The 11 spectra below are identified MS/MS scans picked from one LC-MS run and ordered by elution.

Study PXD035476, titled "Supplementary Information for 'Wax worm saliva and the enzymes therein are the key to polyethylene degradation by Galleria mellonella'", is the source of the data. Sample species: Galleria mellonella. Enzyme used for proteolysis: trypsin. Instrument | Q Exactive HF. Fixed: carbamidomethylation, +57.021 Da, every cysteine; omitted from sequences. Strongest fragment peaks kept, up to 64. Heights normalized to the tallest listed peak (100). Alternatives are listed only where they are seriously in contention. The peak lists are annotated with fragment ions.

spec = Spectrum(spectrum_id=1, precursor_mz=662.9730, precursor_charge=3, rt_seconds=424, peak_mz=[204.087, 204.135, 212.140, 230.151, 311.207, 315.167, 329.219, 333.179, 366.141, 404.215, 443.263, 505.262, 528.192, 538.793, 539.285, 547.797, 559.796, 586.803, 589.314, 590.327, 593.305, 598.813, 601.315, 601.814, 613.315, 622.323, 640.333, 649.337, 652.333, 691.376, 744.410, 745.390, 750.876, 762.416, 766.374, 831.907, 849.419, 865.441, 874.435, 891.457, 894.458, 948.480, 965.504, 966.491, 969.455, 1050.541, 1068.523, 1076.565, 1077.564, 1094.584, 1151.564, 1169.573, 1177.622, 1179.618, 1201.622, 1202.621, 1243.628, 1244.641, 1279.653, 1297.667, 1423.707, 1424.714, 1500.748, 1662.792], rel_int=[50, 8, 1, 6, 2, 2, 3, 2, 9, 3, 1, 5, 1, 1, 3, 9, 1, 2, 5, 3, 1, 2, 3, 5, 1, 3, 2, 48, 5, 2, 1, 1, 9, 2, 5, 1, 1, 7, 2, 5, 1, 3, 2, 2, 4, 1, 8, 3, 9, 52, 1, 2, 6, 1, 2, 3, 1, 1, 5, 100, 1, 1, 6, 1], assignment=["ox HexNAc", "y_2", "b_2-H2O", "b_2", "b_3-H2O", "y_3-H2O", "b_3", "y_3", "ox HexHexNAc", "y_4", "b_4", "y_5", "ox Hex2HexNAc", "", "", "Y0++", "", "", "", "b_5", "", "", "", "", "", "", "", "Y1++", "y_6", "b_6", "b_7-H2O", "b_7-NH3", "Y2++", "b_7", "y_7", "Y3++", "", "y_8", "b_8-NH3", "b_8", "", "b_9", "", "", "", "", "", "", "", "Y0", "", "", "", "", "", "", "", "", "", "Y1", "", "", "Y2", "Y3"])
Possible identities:
- TKVN(HexNAc2Hex3)FTAEGK, 90%
Theoretical neutral mass: 1985.8940 Da | Matched intensity: 81% | Cleavages seen: 8 of 9 | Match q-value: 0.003 | Order taken from the database: T1-K2

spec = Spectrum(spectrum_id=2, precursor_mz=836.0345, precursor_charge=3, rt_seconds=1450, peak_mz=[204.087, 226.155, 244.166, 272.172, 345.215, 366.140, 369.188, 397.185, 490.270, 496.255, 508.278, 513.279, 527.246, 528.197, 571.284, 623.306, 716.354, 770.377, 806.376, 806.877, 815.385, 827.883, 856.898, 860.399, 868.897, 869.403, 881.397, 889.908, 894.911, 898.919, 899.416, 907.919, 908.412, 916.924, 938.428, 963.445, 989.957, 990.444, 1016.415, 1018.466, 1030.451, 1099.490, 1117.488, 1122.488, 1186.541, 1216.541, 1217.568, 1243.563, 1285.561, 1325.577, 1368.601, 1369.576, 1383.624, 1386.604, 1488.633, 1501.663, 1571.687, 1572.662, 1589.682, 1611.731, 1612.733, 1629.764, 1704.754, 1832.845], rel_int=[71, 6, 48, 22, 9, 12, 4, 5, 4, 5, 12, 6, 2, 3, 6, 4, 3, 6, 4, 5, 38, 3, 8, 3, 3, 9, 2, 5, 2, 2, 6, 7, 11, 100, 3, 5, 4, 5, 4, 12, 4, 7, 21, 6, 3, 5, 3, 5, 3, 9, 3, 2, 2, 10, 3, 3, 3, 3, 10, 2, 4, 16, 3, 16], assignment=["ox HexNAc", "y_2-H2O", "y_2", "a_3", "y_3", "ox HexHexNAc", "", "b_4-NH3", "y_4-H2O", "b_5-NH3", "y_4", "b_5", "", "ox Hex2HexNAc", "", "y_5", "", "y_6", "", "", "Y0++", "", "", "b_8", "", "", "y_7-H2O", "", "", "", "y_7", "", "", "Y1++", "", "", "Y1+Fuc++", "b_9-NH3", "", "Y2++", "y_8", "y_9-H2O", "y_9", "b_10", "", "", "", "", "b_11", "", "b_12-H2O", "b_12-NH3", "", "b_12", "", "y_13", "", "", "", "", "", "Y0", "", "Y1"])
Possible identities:
- KGNN(HexNAc2Hex2Fuc1)VSMEFDYTPK, 90%
Theoretical neutral mass: 2505.0728 Da | Matched intensity: 77% | Cleavages seen: 9 of 13 | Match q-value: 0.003 | Order taken from the database: G2-V5, P13-K14

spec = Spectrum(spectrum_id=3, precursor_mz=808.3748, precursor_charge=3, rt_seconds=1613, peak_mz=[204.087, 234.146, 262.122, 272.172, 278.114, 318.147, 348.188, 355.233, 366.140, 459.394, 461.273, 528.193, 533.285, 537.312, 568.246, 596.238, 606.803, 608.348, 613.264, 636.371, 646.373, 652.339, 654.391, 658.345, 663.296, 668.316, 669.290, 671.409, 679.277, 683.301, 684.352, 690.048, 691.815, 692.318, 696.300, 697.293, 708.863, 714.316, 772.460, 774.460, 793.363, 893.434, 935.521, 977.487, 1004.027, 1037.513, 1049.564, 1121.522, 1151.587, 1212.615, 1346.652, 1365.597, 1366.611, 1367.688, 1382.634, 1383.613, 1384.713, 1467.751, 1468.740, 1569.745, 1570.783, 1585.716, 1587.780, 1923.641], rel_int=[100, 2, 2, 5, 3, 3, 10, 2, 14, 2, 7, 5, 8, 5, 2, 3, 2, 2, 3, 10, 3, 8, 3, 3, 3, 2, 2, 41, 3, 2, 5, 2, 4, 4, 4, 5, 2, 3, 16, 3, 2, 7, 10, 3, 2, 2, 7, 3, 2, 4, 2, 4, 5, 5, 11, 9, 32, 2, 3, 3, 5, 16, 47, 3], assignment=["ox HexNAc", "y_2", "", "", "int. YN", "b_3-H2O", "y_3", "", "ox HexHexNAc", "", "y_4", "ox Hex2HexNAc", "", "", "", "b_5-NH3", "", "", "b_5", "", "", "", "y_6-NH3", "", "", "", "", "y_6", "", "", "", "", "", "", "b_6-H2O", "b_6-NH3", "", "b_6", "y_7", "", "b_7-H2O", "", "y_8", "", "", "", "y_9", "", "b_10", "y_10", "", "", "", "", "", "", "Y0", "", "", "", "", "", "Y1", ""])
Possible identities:
- ATYNYTPIINSK, glycosylated (about 1038 Da of glycan, composition uncertain), 90%

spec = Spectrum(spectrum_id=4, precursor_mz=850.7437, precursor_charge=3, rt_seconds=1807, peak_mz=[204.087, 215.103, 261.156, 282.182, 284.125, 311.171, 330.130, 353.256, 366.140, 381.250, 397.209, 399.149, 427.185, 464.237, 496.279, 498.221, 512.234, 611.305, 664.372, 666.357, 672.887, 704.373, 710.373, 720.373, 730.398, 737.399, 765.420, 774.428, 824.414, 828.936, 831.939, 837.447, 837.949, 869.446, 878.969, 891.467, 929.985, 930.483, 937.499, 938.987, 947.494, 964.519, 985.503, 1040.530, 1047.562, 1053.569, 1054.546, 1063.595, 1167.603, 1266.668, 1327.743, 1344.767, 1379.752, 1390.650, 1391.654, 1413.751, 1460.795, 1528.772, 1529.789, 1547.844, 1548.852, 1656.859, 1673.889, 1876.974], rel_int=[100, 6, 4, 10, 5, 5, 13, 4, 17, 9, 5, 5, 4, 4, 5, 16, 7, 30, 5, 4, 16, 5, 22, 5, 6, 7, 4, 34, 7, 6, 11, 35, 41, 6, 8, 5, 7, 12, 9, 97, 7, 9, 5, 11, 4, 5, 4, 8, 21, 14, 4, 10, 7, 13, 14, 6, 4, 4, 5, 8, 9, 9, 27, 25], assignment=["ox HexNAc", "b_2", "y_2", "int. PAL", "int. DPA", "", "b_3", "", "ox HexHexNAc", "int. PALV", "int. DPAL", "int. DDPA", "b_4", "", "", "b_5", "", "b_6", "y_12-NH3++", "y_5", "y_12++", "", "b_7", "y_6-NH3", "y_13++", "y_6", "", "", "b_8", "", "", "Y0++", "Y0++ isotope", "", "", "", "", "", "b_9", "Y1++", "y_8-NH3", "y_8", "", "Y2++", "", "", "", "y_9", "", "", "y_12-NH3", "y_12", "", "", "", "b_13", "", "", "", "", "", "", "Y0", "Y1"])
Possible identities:
- VDDPALVNIANKYNK plus an N-glycan near 876 Da; its composition is open, 90%

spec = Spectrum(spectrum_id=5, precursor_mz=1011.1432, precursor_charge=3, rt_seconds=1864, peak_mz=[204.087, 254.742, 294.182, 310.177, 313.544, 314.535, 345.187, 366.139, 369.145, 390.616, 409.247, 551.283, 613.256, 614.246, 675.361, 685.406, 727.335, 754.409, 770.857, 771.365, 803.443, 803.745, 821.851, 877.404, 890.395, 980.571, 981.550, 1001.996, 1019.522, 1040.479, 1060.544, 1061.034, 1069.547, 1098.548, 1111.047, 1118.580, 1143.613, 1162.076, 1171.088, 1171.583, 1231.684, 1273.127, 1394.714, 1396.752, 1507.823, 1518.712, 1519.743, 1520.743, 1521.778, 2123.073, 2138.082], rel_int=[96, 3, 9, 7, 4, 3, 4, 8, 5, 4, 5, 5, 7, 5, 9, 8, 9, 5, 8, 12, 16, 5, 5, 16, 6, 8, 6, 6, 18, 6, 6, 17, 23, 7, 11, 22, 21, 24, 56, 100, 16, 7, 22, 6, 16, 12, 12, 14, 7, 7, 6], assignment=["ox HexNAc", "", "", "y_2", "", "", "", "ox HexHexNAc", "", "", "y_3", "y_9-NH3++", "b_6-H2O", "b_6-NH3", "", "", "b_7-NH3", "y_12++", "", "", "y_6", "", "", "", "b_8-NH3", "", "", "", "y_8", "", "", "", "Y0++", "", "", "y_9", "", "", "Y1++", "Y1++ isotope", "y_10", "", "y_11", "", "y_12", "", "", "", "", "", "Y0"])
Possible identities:
- EN(HexNAc2Hex3)SSNVLYIVTDKHEVYK at M+1, 90%
Theoretical neutral mass: 3029.3864 Da | Matched intensity: 62% | Cleavages seen: 8 of 17 | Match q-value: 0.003 | Order taken from the database: E1-V6, T11-D12, K13-E15, Y17-K18

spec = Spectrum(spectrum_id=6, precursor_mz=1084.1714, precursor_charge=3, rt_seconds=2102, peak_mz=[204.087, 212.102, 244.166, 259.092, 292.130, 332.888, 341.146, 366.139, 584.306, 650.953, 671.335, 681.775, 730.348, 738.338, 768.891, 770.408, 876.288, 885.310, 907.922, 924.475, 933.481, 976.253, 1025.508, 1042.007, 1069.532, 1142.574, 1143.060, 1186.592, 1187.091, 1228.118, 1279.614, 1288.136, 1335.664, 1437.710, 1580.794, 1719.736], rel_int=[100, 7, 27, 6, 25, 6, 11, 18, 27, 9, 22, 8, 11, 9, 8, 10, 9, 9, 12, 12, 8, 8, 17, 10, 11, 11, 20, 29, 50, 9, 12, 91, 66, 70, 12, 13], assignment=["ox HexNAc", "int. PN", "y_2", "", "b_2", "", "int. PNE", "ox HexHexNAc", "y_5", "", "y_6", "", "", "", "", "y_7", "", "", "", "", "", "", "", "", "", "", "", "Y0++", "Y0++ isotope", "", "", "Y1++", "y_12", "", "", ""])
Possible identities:
- YQFSPNATKPGTFYVSPNEPK carrying about 876 Da of N-glycan of unsettled composition, taking the precursor as the M+2 isotope peak, 90%

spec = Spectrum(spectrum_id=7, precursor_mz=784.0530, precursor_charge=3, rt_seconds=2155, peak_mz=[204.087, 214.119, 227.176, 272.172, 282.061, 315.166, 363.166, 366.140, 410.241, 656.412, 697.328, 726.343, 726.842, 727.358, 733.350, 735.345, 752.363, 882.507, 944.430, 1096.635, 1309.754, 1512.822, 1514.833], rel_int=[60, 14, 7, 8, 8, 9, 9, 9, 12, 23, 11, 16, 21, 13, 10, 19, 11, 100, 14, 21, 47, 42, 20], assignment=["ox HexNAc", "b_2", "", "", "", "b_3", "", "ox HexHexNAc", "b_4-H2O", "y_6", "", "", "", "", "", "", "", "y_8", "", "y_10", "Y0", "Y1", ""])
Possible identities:
- NVTIPEPTAIVR plus an N-glycan near 1038 Da; its composition is open, taking the precursor as the M+2 isotope peak, 90%

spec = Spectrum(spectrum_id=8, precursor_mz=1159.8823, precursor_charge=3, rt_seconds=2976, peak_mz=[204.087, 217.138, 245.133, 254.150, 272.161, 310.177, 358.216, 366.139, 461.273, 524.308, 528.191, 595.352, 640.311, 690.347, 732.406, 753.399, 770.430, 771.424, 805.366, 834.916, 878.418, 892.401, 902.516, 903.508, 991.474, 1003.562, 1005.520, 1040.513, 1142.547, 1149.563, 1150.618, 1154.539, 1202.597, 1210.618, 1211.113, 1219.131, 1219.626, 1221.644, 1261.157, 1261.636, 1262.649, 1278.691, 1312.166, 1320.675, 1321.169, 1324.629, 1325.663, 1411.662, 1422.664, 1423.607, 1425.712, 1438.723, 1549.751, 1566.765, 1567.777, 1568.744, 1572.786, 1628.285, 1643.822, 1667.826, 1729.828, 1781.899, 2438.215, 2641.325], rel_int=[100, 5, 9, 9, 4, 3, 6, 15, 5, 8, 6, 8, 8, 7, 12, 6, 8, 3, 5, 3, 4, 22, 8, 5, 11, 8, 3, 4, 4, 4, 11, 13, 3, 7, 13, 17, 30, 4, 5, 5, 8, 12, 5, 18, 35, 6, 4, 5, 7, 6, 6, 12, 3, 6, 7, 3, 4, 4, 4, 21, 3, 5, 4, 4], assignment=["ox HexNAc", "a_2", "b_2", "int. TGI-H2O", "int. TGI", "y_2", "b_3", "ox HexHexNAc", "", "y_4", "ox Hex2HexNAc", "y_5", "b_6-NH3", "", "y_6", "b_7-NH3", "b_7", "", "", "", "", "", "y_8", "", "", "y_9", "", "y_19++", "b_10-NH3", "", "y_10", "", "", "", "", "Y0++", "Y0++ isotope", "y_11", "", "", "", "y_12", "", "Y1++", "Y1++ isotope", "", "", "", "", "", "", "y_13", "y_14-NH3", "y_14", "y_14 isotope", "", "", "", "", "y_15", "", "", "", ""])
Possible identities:
- LMLANNITQCGAFTGIHATLYK with an N-glycan of about 1038 Da, composition not settled, taking the precursor as the M+2 isotope peak, 90%

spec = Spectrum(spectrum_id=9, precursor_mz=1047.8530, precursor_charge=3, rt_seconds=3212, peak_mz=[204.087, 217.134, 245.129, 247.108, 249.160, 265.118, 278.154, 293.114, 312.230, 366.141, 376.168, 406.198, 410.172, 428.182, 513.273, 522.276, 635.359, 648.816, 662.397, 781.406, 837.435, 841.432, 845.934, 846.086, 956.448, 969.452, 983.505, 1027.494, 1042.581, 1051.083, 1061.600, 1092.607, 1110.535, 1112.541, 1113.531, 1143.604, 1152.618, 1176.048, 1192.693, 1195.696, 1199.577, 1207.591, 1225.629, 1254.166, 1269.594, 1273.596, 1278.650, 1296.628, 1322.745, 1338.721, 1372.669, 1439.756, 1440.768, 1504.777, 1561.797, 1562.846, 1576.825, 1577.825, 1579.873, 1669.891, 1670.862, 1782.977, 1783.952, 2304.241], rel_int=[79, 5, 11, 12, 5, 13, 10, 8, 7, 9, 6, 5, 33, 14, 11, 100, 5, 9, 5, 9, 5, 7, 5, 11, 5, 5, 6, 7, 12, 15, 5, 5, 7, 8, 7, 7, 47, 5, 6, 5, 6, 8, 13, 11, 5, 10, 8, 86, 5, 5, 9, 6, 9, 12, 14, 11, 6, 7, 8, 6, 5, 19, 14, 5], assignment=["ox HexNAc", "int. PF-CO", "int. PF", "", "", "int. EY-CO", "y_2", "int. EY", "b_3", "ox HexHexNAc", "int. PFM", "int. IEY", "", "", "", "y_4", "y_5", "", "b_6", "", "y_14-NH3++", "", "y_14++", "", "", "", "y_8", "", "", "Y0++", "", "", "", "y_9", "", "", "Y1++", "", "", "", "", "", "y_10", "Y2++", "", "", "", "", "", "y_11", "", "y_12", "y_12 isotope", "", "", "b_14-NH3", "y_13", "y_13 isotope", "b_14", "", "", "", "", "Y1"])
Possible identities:
- VVLVNHTLIEYNAIPFMK with an N-glycan of about 1038 Da, composition not settled, taking the precursor as the M+2 isotope peak, 90%

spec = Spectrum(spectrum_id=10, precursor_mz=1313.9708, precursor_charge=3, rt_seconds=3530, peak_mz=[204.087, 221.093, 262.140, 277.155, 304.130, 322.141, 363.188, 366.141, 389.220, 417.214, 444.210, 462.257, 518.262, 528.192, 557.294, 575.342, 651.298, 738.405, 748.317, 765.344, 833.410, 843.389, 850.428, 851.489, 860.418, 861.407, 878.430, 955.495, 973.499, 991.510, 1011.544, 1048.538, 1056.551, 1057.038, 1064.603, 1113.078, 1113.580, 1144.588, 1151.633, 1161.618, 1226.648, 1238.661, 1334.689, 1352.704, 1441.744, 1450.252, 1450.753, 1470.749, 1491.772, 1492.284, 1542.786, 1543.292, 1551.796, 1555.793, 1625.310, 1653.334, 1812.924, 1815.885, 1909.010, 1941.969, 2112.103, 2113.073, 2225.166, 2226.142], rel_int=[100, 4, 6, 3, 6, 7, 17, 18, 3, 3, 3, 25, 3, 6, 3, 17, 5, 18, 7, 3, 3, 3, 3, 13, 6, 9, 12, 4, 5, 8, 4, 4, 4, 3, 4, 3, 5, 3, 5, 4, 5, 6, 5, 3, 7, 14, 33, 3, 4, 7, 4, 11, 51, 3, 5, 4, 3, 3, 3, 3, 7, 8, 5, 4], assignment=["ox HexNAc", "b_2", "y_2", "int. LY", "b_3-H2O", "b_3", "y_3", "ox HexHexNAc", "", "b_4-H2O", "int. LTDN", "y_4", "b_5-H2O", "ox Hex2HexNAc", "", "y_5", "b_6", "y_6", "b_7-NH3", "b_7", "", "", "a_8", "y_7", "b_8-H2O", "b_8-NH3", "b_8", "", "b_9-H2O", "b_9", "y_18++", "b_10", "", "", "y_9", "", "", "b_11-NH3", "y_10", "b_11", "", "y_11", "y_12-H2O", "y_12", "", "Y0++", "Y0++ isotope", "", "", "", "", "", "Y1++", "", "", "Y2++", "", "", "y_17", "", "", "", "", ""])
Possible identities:
- YGTLTDNIIGIEKENSSNVLYIVTDK plus an N-glycan near 1038 Da; its composition is open, taking the precursor as the M+2 isotope peak, 90%

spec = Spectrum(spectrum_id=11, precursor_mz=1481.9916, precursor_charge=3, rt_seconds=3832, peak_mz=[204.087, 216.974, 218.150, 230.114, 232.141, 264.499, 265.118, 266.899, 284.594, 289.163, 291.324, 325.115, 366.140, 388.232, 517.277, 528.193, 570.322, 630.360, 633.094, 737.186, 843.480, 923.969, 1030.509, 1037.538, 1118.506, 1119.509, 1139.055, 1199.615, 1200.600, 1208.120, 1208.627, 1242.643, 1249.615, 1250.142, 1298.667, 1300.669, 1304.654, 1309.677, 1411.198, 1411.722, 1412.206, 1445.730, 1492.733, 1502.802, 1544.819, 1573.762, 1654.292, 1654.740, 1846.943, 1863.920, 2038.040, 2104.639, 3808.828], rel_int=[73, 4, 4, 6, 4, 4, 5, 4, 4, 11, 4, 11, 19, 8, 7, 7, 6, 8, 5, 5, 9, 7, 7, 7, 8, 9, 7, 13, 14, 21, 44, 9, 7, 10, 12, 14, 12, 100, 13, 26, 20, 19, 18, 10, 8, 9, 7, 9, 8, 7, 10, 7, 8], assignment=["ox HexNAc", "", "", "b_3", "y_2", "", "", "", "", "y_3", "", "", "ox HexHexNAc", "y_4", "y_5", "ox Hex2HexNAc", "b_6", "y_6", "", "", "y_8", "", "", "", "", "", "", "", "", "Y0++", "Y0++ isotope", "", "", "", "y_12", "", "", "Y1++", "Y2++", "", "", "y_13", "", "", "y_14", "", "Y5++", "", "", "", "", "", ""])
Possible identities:
- SAALNLTAEVFGHNFNVLEVGGR plus an N-glycan near 2029 Da; its composition is open, 90%